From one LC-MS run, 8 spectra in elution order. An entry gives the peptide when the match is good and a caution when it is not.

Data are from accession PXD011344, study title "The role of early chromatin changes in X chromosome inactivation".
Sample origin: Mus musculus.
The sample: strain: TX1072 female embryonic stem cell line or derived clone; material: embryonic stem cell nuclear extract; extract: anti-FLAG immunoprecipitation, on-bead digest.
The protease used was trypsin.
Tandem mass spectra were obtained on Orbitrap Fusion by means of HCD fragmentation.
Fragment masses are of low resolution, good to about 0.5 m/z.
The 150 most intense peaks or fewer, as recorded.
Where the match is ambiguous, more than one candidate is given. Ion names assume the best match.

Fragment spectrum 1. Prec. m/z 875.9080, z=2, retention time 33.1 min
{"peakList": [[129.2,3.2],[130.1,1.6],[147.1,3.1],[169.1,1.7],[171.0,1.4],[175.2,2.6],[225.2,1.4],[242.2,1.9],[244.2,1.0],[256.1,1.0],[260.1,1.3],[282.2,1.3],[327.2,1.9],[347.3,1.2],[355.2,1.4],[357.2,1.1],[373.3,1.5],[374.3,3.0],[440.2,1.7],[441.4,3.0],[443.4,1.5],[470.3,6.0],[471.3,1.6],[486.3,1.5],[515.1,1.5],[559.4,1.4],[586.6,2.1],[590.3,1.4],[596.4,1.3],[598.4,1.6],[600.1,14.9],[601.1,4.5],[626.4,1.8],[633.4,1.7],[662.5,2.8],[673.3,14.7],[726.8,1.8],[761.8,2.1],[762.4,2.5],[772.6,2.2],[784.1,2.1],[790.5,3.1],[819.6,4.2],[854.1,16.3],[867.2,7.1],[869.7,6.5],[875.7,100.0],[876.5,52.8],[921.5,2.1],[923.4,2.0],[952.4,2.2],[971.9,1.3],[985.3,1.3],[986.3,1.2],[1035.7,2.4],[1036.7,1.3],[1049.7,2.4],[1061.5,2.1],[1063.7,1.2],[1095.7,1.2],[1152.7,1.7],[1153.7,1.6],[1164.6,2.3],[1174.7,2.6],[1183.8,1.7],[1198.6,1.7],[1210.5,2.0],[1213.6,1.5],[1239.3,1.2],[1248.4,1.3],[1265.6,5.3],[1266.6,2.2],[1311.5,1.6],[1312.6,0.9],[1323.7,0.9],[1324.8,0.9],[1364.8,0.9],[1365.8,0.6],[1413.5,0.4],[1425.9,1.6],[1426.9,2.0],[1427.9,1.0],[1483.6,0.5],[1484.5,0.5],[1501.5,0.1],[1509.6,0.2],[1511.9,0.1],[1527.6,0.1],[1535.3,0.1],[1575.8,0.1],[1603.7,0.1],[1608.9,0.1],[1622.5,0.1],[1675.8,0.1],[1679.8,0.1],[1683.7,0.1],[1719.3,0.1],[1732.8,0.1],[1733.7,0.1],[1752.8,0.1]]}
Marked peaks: no assignments
Sequences that fit: none found

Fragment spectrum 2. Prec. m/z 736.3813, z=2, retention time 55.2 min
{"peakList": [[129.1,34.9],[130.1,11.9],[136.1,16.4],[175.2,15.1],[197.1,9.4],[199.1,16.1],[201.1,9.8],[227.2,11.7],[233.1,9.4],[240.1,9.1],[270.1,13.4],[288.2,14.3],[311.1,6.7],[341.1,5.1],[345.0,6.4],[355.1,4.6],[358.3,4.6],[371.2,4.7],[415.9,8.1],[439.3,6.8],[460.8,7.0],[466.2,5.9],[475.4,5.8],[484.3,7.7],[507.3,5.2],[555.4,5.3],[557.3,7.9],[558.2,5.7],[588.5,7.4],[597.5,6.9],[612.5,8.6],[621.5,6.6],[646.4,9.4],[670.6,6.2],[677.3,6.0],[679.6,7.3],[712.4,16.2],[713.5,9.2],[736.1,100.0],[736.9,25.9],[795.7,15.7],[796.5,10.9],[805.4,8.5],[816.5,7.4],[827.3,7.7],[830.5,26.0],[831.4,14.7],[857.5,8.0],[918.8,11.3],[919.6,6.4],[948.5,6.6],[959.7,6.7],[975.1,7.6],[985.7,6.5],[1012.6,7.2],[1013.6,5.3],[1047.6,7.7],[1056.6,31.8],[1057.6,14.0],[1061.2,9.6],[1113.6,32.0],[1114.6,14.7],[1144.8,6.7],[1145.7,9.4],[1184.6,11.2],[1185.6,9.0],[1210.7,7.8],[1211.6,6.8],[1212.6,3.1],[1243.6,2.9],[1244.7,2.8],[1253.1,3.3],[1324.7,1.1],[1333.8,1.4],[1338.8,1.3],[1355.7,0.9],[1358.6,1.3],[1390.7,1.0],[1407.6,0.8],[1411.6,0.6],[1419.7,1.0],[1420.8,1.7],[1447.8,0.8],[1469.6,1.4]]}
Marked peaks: 175.2: y1, 270.1: b3-H2O, 288.2: b3, 341.1: b4-H2O, 415.9: y7 2+, 557.3: y10 2+, 646.4: y5, 830.5: y7, 831.4: y7 isotope, 959.7: y8, 1012.6: a11, 1056.6: y9, 1057.6: y9 isotope, 1113.6: y10, 1114.6: y10 isotope, 1184.6: y11, 1185.6: y11 isotope
Sequences that fit:
* SSLAGPEPSLTWAR, 0.90
PTMs: none; Error: +0.9 ppm; Bonds covered: 7 of 13

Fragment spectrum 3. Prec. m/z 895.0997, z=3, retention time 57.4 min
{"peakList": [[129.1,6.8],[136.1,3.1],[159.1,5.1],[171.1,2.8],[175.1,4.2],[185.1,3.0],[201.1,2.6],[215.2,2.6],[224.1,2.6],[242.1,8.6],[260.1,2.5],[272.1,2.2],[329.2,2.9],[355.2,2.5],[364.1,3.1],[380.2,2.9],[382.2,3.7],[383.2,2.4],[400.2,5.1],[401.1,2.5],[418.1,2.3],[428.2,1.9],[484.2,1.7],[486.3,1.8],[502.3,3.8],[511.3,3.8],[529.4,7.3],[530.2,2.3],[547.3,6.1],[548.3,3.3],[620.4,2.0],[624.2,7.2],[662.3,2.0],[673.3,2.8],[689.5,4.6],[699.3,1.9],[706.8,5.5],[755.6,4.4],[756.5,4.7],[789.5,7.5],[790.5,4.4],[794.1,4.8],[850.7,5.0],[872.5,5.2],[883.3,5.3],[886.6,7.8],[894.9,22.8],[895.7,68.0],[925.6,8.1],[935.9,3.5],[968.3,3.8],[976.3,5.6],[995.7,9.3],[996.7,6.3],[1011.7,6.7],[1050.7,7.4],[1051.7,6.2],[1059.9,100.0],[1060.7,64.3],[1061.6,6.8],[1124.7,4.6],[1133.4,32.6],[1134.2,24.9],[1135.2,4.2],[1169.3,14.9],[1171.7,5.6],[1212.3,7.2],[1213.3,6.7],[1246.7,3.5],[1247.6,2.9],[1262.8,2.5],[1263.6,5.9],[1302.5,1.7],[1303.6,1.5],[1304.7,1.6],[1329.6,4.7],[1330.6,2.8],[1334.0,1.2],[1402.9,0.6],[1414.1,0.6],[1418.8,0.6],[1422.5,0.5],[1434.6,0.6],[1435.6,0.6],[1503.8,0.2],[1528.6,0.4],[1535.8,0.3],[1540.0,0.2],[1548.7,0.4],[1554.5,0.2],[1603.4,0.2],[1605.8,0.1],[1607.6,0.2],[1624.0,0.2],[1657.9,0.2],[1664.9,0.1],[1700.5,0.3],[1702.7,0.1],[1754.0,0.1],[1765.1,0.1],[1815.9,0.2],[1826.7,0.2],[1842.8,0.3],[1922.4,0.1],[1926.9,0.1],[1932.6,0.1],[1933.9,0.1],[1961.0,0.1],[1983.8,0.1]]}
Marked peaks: no assignments
Sequences that fit: no reliable match

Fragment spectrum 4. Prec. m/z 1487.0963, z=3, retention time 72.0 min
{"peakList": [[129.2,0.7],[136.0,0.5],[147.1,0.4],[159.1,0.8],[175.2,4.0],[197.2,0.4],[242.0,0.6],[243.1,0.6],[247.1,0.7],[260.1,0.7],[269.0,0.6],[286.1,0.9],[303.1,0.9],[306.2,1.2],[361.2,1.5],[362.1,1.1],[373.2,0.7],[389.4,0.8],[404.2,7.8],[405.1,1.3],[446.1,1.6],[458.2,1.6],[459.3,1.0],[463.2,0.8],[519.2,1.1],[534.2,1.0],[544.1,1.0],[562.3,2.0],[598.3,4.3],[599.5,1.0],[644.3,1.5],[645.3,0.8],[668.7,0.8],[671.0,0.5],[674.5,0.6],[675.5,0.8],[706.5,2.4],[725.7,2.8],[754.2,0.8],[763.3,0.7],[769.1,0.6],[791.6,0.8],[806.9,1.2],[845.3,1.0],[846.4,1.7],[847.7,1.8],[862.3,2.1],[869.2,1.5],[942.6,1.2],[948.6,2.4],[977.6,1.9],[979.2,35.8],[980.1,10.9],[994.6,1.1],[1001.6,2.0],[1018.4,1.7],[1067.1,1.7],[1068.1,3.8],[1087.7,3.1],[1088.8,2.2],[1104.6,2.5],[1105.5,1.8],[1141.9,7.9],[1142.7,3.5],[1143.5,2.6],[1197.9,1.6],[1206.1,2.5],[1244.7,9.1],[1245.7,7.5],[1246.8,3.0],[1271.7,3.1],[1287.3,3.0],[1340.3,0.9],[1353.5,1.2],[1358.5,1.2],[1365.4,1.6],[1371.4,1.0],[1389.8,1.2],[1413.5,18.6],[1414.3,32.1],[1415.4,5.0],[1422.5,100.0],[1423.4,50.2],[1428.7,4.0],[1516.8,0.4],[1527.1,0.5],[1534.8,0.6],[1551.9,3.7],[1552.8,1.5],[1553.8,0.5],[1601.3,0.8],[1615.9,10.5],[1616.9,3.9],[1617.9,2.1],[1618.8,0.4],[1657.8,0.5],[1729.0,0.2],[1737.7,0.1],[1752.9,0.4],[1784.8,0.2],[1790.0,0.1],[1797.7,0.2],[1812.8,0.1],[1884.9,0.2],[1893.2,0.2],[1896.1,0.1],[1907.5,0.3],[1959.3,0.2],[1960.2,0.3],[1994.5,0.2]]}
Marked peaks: no assignments
Sequences that fit: unidentified

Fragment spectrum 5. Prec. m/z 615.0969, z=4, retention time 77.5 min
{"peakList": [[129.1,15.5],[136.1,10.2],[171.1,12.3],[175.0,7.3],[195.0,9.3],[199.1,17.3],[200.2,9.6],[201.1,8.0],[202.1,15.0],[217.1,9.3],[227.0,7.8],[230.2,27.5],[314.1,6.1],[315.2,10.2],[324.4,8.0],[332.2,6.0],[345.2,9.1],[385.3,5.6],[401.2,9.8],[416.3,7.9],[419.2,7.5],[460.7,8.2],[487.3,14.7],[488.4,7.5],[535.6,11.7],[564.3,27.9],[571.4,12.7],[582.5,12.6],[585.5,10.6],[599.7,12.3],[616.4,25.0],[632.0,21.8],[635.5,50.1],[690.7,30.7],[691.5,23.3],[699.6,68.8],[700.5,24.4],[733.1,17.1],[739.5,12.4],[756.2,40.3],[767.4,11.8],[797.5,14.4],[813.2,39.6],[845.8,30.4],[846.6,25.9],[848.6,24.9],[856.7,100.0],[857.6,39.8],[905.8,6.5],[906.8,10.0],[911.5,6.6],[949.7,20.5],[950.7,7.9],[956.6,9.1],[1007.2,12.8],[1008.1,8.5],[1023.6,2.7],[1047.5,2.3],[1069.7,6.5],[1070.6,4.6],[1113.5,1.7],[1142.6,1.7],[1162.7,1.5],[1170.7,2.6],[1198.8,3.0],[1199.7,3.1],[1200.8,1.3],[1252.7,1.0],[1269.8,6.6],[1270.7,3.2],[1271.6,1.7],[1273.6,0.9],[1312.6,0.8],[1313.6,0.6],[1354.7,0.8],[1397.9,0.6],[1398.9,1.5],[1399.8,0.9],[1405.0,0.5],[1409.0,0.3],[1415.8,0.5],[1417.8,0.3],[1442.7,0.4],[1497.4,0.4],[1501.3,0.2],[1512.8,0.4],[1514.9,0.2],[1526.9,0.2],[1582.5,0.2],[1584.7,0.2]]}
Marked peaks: no assignments
Sequences that fit: none found

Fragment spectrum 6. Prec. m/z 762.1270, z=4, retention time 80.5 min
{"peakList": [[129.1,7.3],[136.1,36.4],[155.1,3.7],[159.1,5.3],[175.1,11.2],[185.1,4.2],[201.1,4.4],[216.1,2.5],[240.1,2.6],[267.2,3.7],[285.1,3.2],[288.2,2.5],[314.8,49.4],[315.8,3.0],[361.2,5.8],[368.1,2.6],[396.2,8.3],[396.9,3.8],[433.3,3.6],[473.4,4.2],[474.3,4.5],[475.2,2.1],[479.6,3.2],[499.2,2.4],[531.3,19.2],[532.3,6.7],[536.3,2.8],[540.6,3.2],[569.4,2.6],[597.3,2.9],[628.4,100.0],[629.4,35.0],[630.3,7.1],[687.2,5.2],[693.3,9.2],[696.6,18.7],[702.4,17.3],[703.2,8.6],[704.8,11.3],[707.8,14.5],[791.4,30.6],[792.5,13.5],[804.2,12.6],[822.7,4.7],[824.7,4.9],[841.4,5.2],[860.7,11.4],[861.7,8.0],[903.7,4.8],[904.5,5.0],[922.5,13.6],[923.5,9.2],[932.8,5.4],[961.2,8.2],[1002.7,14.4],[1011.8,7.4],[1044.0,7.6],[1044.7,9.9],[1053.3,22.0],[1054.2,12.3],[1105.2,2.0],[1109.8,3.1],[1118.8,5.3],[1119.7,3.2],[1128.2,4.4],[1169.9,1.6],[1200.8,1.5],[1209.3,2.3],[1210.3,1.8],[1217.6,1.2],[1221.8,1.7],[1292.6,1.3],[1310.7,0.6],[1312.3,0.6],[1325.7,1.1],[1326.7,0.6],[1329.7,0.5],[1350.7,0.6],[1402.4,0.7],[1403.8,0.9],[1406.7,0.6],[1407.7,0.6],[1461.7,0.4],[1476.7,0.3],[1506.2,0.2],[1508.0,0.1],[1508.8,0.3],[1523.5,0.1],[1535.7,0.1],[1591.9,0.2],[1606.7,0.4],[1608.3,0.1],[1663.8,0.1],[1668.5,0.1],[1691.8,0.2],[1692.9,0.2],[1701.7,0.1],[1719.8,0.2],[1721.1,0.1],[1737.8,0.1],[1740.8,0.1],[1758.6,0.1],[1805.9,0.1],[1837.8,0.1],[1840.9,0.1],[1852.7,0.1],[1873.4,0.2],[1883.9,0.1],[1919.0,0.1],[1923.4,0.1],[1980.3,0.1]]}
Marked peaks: no assignments
Sequences that fit: not identified

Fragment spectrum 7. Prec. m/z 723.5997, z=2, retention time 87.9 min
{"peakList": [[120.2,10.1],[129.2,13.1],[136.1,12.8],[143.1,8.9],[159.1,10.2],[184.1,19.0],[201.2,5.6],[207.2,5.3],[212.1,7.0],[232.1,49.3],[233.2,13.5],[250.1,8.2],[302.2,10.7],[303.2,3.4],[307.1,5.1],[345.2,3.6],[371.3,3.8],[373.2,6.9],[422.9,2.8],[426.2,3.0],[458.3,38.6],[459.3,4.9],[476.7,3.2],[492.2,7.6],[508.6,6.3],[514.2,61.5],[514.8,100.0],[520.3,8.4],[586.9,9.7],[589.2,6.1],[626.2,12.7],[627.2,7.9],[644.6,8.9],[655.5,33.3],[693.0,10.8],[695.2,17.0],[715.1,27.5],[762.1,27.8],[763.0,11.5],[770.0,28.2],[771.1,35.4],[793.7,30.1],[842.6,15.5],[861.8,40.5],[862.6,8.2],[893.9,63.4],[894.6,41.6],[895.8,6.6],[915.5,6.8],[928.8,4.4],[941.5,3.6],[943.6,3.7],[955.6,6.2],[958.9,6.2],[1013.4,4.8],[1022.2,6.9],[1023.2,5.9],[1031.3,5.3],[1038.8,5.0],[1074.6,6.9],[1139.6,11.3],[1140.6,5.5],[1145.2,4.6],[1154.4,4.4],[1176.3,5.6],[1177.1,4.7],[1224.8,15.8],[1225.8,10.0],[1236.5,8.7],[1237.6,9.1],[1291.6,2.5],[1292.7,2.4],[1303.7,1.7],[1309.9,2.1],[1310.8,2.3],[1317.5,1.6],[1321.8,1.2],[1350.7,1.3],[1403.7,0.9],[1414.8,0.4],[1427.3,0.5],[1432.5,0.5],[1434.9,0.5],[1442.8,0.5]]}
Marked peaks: no assignments
Sequences that fit: no peptide assigned

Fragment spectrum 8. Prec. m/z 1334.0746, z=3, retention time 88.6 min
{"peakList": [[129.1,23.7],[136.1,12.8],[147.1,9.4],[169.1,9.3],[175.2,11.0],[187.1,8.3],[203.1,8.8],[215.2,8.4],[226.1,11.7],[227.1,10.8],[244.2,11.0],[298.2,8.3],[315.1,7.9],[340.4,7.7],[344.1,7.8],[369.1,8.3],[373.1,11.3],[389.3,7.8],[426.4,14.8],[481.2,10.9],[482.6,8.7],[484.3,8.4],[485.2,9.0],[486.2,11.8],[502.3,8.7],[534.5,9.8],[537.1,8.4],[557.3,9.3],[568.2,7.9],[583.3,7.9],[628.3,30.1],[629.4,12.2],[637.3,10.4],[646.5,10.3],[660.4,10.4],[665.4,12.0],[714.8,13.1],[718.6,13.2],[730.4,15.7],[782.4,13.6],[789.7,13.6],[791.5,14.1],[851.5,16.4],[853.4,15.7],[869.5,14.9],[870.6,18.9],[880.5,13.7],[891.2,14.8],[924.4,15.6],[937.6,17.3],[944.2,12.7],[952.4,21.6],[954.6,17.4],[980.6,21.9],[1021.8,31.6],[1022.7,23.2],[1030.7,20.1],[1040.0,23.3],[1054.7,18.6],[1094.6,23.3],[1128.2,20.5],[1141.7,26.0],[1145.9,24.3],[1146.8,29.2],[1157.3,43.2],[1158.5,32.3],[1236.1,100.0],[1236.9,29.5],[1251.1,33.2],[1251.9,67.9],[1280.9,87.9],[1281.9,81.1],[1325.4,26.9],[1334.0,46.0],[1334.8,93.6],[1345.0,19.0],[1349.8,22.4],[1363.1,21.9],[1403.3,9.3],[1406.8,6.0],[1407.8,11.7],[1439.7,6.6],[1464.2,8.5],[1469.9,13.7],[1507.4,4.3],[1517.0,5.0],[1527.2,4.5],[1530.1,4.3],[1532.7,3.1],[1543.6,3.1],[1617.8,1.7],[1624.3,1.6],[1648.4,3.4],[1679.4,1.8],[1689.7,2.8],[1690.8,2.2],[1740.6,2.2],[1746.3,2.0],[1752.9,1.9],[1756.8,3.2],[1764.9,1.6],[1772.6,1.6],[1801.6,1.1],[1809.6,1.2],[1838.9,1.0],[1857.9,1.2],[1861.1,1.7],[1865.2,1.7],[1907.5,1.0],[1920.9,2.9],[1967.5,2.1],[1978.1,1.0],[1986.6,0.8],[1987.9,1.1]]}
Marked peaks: no assignments
Sequences that fit: not identified